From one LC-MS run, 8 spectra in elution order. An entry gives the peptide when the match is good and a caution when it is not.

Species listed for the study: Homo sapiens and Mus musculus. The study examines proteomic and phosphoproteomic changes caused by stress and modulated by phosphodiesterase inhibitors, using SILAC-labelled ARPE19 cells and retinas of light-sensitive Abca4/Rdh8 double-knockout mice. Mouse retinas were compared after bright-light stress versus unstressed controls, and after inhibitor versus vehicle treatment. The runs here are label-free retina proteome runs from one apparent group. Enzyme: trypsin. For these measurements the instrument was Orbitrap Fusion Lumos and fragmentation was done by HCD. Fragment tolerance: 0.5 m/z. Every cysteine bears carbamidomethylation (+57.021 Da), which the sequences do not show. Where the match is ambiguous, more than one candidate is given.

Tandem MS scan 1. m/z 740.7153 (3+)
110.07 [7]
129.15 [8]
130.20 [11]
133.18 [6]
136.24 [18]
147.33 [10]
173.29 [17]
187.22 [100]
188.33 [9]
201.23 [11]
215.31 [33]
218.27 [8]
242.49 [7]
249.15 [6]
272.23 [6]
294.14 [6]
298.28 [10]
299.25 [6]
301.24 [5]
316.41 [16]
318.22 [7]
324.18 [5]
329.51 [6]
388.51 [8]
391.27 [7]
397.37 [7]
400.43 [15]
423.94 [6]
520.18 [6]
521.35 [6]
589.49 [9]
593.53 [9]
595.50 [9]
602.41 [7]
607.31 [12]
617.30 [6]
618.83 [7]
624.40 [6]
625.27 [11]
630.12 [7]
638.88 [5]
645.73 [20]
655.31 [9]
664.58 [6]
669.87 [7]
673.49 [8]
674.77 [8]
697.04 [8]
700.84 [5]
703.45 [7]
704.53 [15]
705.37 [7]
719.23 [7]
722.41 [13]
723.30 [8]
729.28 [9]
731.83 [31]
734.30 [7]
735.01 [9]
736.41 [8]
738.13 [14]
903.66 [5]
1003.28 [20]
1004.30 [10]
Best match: TITVSQDEGVRPSTTMQGLAK as its M+1 isotope - fair, 75%; or TITVSQ(+0.98)DEGVRPSTTMQGLAK - speculative, 10%; or TITVSQDEGVRPSTTMQ(+0.98)GLAK - speculative, 5%
Peak identities under the best match:
110.07 [7] unassigned
129.15 [8] unassigned
130.20 [11] y1-NH3
133.18 [6] unassigned
136.24 [18] unassigned
147.33 [10] y1
173.29 [17] unassigned
187.22 [100] a2
188.33 [9] unassigned
201.23 [11] y2-NH3
215.31 [33] b2
218.27 [8] y2
242.49 [7] unassigned
249.15 [6] unassigned
272.23 [6] unassigned
294.14 [6] unassigned
298.28 [10] b3-H2O
299.25 [6] unassigned
301.24 [5] unassigned
316.41 [16] b3
318.22 [7] unassigned
324.18 [5] unassigned
329.51 [6] unassigned
388.51 [8] y4
391.27 [7] unassigned
397.37 [7] unassigned
400.43 [15] unassigned
423.94 [6] unassigned
520.18 [6] unassigned
521.35 [6] unassigned
589.49 [9] unassigned
593.53 [9] unassigned
595.50 [9] y11++
602.41 [7] unassigned
607.31 [12] unassigned
617.30 [6] unassigned
618.83 [7] unassigned
624.40 [6] unassigned
625.27 [11] unassigned
630.12 [7] unassigned
638.88 [5] unassigned
645.73 [20] unassigned
655.31 [9] unassigned
664.58 [6] unassigned
669.87 [7] unassigned
673.49 [8] y13++
674.77 [8] unassigned
697.04 [8] unassigned
700.84 [5] unassigned
703.45 [7] unassigned
704.53 [15] unassigned
705.37 [7] unassigned
719.23 [7] unassigned
722.41 [13] unassigned
723.30 [8] unassigned
729.28 [9] y14-H2O++
731.83 [31] unassigned
734.30 [7] unassigned
735.01 [9] unassigned
736.41 [8] unassigned
738.13 [14] y14++
903.66 [5] unassigned
1003.28 [20] y19++
1004.30 [10] unassigned

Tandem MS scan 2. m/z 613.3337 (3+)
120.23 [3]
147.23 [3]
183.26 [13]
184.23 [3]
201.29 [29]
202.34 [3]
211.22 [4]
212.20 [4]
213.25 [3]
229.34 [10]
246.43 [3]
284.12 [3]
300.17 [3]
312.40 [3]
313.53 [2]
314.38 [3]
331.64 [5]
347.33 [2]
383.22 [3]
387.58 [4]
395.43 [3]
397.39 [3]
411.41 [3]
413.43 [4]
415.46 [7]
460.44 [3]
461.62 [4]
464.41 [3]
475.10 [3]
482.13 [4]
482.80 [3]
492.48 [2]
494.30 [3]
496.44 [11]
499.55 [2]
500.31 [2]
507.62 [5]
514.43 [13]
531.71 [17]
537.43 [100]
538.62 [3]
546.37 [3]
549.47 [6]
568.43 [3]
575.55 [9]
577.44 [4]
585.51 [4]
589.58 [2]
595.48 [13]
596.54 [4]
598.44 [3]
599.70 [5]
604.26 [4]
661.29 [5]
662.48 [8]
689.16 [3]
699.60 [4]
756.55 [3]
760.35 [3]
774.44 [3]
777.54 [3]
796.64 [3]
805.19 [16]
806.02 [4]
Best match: EVPNTVHLMQLDITVK as its M+1 isotope - good, 85%; or something unlisted - speculative, 15%
Peak identities:
120.23 [3] unassigned
147.23 [3] y1
183.26 [13] unassigned
184.23 [3] unassigned
201.29 [29] a2
202.34 [3] unassigned
211.22 [4] unassigned
212.20 [4] unassigned
213.25 [3] unassigned
229.34 [10] b2 or y2-NH3
246.43 [3] unassigned
284.12 [3] unassigned
300.17 [3] unassigned
312.40 [3] unassigned
313.53 [2] unassigned
314.38 [3] unassigned
331.64 [5] unassigned
347.33 [2] y3
383.22 [3] unassigned
387.58 [4] unassigned
395.43 [3] unassigned
397.39 [3] unassigned
411.41 [3] unassigned
413.43 [4] unassigned
415.46 [7] unassigned
460.44 [3] y4
461.62 [4] unassigned
464.41 [3] unassigned
475.10 [3] unassigned
482.13 [4] unassigned
482.80 [3] unassigned
492.48 [2] unassigned
494.30 [3] unassigned
496.44 [11] unassigned
499.55 [2] unassigned
500.31 [2] unassigned
507.62 [5] unassigned
514.43 [13] unassigned
531.71 [17] unassigned
537.43 [100] y14+++
538.62 [3] unassigned
546.37 [3] unassigned
549.47 [6] unassigned
568.43 [3] unassigned
575.55 [9] b10++ or y5
577.44 [4] unassigned
585.51 [4] unassigned
589.58 [2] unassigned
595.48 [13] unassigned
596.54 [4] unassigned
598.44 [3] unassigned
599.70 [5] unassigned
604.26 [4] unassigned
661.29 [5] unassigned
662.48 [8] unassigned
689.16 [3] unassigned
699.60 [4] unassigned
756.55 [3] unassigned
760.35 [3] unassigned
774.44 [3] unassigned
777.54 [3] unassigned
796.64 [3] unassigned
805.19 [16] y14++
806.02 [4] unassigned

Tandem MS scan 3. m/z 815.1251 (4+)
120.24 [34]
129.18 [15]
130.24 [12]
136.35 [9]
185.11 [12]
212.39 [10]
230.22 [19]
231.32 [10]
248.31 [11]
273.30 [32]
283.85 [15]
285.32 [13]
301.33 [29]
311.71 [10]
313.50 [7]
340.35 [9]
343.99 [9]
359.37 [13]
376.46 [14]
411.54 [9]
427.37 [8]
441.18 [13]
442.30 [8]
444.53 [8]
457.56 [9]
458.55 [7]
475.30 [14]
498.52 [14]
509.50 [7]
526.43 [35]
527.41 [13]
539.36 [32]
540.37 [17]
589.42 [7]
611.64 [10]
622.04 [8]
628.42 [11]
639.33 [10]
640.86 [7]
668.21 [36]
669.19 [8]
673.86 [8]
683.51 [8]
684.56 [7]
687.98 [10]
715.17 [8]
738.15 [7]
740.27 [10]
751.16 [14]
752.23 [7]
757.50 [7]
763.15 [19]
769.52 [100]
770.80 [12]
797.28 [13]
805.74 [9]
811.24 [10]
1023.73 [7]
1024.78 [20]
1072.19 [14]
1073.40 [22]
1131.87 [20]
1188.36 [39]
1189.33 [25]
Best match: KIANVPNTEEDEHFCDFVDNLTEYQTK as its M+1 isotope - tentative, 55%; or KIANVPN(+0.98)TEEDEHFCDFVDNLTEYQTK - speculative, 25%; or something unlisted - speculative, 20%
Peak identities under the best match:
120.24 [34] immonium F
129.18 [15] y1-H2O
130.24 [12] unassigned
136.35 [9] immonium Y
185.11 [12] unassigned
212.39 [10] unassigned
230.22 [19] y2-H2O
231.32 [10] unassigned
248.31 [11] y2
273.30 [32] unassigned
283.85 [15] unassigned
285.32 [13] a3
301.33 [29] unassigned
311.71 [10] unassigned
313.50 [7] b3
340.35 [9] unassigned
343.99 [9] unassigned
359.37 [13] y3-NH3
376.46 [14] y3
411.54 [9] unassigned
427.37 [8] b4
441.18 [13] unassigned
442.30 [8] unassigned
444.53 [8] unassigned
457.56 [9] unassigned
458.55 [7] unassigned
475.30 [14] unassigned
498.52 [14] unassigned
509.50 [7] b5-NH3
526.43 [35] b5
527.41 [13] b5 iso1
539.36 [32] y4
540.37 [17] unassigned
589.42 [7] unassigned
611.64 [10] unassigned
622.04 [8] unassigned
628.42 [11] unassigned
639.33 [10] unassigned
640.86 [7] unassigned
668.21 [36] y5
669.19 [8] y5 iso1
673.86 [8] unassigned
683.51 [8] unassigned
684.56 [7] unassigned
687.98 [10] unassigned
715.17 [8] unassigned
738.15 [7] unassigned
740.27 [10] unassigned
751.16 [14] unassigned
752.23 [7] unassigned
757.50 [7] unassigned
763.15 [19] unassigned
769.52 [100] y6
770.80 [12] unassigned
797.28 [13] unassigned
805.74 [9] unassigned
811.24 [10] unassigned
1023.73 [7] y16++
1024.78 [20] unassigned
1072.19 [14] y17-H2O++
1073.40 [22] unassigned
1131.87 [20] unassigned
1188.36 [39] b20++
1189.33 [25] unassigned

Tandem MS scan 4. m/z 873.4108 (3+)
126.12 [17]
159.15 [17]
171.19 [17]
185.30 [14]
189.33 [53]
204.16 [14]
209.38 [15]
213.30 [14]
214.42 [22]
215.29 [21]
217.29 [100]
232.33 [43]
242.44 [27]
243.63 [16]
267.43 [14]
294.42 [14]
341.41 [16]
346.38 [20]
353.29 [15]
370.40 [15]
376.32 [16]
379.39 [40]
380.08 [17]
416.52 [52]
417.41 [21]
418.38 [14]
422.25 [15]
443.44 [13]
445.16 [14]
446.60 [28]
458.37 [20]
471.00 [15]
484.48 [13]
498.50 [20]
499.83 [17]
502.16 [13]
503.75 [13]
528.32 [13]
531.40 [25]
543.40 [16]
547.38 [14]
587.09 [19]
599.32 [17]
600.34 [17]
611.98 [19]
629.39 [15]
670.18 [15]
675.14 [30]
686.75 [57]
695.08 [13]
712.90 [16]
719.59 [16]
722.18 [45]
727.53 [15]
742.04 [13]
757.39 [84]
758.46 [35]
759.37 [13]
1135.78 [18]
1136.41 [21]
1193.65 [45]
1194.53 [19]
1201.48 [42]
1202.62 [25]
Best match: no confident match

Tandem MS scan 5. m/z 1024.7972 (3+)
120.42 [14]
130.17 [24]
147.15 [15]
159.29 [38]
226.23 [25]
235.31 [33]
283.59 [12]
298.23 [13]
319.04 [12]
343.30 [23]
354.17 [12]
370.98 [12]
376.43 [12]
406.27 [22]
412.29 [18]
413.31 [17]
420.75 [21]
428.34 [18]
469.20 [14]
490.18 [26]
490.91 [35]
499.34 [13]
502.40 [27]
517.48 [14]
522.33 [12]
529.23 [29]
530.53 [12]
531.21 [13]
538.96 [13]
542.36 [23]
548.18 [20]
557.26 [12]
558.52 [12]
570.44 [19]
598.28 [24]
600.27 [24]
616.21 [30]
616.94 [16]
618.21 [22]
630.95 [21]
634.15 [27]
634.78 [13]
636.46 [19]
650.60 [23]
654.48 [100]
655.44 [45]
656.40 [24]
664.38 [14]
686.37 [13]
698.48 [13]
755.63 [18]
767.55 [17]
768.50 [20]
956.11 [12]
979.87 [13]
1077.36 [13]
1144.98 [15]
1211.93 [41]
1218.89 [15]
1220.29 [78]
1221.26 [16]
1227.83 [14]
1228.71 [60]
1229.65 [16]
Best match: STSGPGM(+15.99)PMNWPQFEEWN(+0.98)PDLPHTTAK - speculative, 35%; or STSGPGMPM(+15.99)NWPQFEEWN(+0.98)PDLPHTTAK - speculative, 15%; or STSGPGM(+15.99)PMNWPQ(+0.98)FEEWNPDLPHTTAK - speculative, 15%; or STSGPGM(+15.99)PMNWPQFEEWNPDLPHTTAK as its M+1 isotope - speculative, 10%; or something unlisted - speculative, 25%
Peak identities under the best match:
120.42 [14] unassigned
130.17 [24] unassigned
147.15 [15] y1
159.29 [38] immonium W
226.23 [25] unassigned
235.31 [33] unassigned
283.59 [12] unassigned
298.23 [13] unassigned
319.04 [12] y3
343.30 [23] unassigned
354.17 [12] unassigned
370.98 [12] unassigned
376.43 [12] unassigned
406.27 [22] unassigned
412.29 [18] unassigned
413.31 [17] unassigned
420.75 [21] unassigned
428.34 [18] unassigned
469.20 [14] b6-H2O
490.18 [26] unassigned
490.91 [35] unassigned
499.34 [13] unassigned
502.40 [27] unassigned
517.48 [14] unassigned
522.33 [12] unassigned
529.23 [29] unassigned
530.53 [12] unassigned
531.21 [13] unassigned
538.96 [13] unassigned
542.36 [23] unassigned
548.18 [20] unassigned
557.26 [12] y5
558.52 [12] unassigned
570.44 [19] unassigned
598.28 [24] unassigned
600.27 [24] unassigned
616.21 [30] b7-H2O
616.94 [16] unassigned
618.21 [22] unassigned
630.95 [21] unassigned
634.15 [27] b7
634.78 [13] unassigned
636.46 [19] unassigned
650.60 [23] unassigned
654.48 [100] y6
655.44 [45] y6 iso1
656.40 [24] unassigned
664.38 [14] unassigned
686.37 [13] unassigned
698.48 [13] unassigned
755.63 [18] unassigned
767.55 [17] y7
768.50 [20] unassigned
956.11 [12] y16++
979.87 [13] unassigned
1077.36 [13] unassigned
1144.98 [15] unassigned
1211.93 [41] unassigned
1218.89 [15] unassigned
1220.29 [78] y20++
1221.26 [16] unassigned
1227.83 [14] unassigned
1228.71 [60] unassigned
1229.65 [16] unassigned

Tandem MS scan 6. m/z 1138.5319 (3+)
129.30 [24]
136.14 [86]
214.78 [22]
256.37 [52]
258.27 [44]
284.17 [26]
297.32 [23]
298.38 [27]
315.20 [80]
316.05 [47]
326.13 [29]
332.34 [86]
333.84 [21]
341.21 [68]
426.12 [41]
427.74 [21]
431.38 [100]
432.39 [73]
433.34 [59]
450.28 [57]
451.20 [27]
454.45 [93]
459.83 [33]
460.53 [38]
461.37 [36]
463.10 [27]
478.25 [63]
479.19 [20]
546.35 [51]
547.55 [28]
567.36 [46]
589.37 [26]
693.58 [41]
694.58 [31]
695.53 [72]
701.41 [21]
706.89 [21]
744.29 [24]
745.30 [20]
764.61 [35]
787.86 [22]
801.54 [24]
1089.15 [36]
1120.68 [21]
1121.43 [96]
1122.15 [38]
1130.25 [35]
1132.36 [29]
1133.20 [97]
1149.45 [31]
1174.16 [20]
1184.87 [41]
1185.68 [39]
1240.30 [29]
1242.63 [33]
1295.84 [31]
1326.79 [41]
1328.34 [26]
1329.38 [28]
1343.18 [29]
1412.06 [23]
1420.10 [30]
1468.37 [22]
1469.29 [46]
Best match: Q(+0.98)EGYPWGILKPGAQGLGSYDGGCQEAFDVGQK - tentative, 50%; or QEGYPWGILKPGAQGLGSYDGGCQ(+0.98)EAFDVGQK - speculative, 15%; or QEGYPWGILKPGAQ(+0.98)GLGSYDGGCQEAFDVGQK - speculative, 10%; or something unlisted - speculative, 25%
Peak identities under the best match:
129.30 [24] y1-H2O or y2-H2O++
136.14 [86] immonium Y
214.78 [22] unassigned
256.37 [52] unassigned
258.27 [44] unassigned
284.17 [26] unassigned
297.32 [23] unassigned
298.38 [27] unassigned
315.20 [80] unassigned
316.05 [47] unassigned
326.13 [29] unassigned
332.34 [86] y3
333.84 [21] unassigned
341.21 [68] unassigned
426.12 [41] unassigned
427.74 [21] unassigned
431.38 [100] y4
432.39 [73] unassigned
433.34 [59] unassigned
450.28 [57] unassigned
451.20 [27] unassigned
454.45 [93] unassigned
459.83 [33] unassigned
460.53 [38] unassigned
461.37 [36] unassigned
463.10 [27] unassigned
478.25 [63] unassigned
479.19 [20] unassigned
546.35 [51] y5
547.55 [28] unassigned
567.36 [46] unassigned
589.37 [26] unassigned
693.58 [41] y6
694.58 [31] unassigned
695.53 [72] unassigned
701.41 [21] unassigned
706.89 [21] unassigned
744.29 [24] unassigned
745.30 [20] unassigned
764.61 [35] y7
787.86 [22] unassigned
801.54 [24] unassigned
1089.15 [36] unassigned
1120.68 [21] unassigned
1121.43 [96] y22++
1122.15 [38] unassigned
1130.25 [35] unassigned
1132.36 [29] unassigned
1133.20 [97] unassigned
1149.45 [31] unassigned
1174.16 [20] unassigned
1184.87 [41] unassigned
1185.68 [39] unassigned
1240.30 [29] unassigned
1242.63 [33] unassigned
1295.84 [31] y12
1326.79 [41] y26++
1328.34 [26] unassigned
1329.38 [28] unassigned
1343.18 [29] unassigned
1412.06 [23] unassigned
1420.10 [30] y27++
1468.37 [22] y28++
1469.29 [46] unassigned

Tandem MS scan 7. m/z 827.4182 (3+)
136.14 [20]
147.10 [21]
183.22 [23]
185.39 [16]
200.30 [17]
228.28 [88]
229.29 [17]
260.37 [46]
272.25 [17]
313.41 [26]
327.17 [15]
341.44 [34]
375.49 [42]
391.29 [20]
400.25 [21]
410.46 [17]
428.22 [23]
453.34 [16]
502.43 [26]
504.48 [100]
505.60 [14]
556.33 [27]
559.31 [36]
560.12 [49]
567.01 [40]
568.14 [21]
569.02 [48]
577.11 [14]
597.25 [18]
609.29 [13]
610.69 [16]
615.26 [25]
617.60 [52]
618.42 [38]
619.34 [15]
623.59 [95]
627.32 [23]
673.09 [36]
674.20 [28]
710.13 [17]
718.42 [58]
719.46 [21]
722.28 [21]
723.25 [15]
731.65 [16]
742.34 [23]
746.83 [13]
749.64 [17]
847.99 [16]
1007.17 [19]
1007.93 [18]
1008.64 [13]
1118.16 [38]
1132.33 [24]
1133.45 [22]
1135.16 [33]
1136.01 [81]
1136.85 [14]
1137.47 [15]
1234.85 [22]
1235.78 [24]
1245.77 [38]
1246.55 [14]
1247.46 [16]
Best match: AGVLSQADYLNLVQCETLEDLK as its M+1 isotope - fair, 75%; or AGVLSQADYLN(+0.98)LVQCETLEDLK - speculative, 10%; or something unlisted - speculative, 15%
Peak identities under the best match:
136.14 [20] immonium Y
147.10 [21] y1
183.22 [23] unassigned
185.39 [16] unassigned
200.30 [17] a3
228.28 [88] b3
229.29 [17] unassigned
260.37 [46] y2
272.25 [17] unassigned
313.41 [26] a4
327.17 [15] unassigned
341.44 [34] b4
375.49 [42] y3
391.29 [20] unassigned
400.25 [21] unassigned
410.46 [17] b5-H2O
428.22 [23] b5
453.34 [16] unassigned
502.43 [26] unassigned
504.48 [100] y4
505.60 [14] y4 iso1
556.33 [27] b6
559.31 [36] unassigned
560.12 [49] unassigned
567.01 [40] b11++
568.14 [21] unassigned
569.02 [48] unassigned
577.11 [14] unassigned
597.25 [18] unassigned
609.29 [13] unassigned
610.69 [16] unassigned
615.26 [25] unassigned
617.60 [52] y5
618.42 [38] unassigned
619.34 [15] unassigned
623.59 [95] b12++
627.32 [23] b7
673.09 [36] b13++
674.20 [28] unassigned
710.13 [17] unassigned
718.42 [58] y6
719.46 [21] y6 iso1
722.28 [21] unassigned
723.25 [15] unassigned
731.65 [16] y12++
742.34 [23] b8
746.83 [13] unassigned
749.64 [17] unassigned
847.99 [16] unassigned
1007.17 [19] unassigned
1007.93 [18] unassigned
1008.64 [13] unassigned
1118.16 [38] unassigned
1132.33 [24] unassigned
1133.45 [22] unassigned
1135.16 [33] unassigned
1136.01 [81] unassigned
1136.85 [14] unassigned
1137.47 [15] unassigned
1234.85 [22] y10
1235.78 [24] unassigned
1245.77 [38] b12
1246.55 [14] unassigned
1247.46 [16] unassigned

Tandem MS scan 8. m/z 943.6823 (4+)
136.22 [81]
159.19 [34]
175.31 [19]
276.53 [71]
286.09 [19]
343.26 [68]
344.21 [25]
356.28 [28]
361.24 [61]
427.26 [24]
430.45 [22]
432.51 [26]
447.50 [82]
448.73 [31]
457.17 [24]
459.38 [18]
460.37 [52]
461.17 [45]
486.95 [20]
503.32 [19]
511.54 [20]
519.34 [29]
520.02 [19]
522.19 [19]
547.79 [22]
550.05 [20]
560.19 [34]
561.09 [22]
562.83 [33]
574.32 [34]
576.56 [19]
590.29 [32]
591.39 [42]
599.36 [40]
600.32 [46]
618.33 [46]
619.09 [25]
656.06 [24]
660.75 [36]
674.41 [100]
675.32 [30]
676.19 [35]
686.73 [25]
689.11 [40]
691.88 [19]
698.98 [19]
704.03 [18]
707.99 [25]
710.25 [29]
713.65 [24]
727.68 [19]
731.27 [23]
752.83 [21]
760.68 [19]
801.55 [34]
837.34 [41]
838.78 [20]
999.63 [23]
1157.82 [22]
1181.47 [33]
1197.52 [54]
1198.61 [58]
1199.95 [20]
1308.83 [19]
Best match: SSWVMTCAYAPSGNYVACGGLDNICSIYNLK(+43.01)TR - tentative, 40%; or something unlisted - tentative, 60%
Peak identities:
136.22 [81] immonium Y
159.19 [34] immonium W
175.31 [19] y1 or b2
276.53 [71] y2
286.09 [19] unassigned
343.26 [68] b3-H2O
344.21 [25] unassigned
356.28 [28] unassigned
361.24 [61] b3
427.26 [24] unassigned
430.45 [22] unassigned
432.51 [26] unassigned
447.50 [82] y3
448.73 [31] unassigned
457.17 [24] unassigned
459.38 [18] unassigned
460.37 [52] b4
461.17 [45] unassigned
486.95 [20] unassigned
503.32 [19] unassigned
511.54 [20] unassigned
519.34 [29] y8++
520.02 [19] unassigned
522.19 [19] unassigned
547.79 [22] unassigned
550.05 [20] unassigned
560.19 [34] y4
561.09 [22] unassigned
562.83 [33] unassigned
574.32 [34] unassigned
576.56 [19] unassigned
590.29 [32] unassigned
591.39 [42] b5
599.36 [40] y9++
600.32 [46] unassigned
618.33 [46] unassigned
619.09 [25] unassigned
656.06 [24] y10++
660.75 [36] unassigned
674.41 [100] y5
675.32 [30] y5 iso1
676.19 [35] unassigned
686.73 [25] unassigned
689.11 [40] unassigned
691.88 [19] unassigned
698.98 [19] unassigned
704.03 [18] unassigned
707.99 [25] unassigned
710.25 [29] unassigned
713.65 [24] unassigned
727.68 [19] unassigned
731.27 [23] unassigned
752.83 [21] unassigned
760.68 [19] unassigned
801.55 [34] unassigned
837.34 [41] y6
838.78 [20] unassigned
999.63 [23] y17++
1157.82 [22] unassigned
1181.47 [33] unassigned
1197.52 [54] y9
1198.61 [58] unassigned
1199.95 [20] unassigned
1308.83 [19] unassigned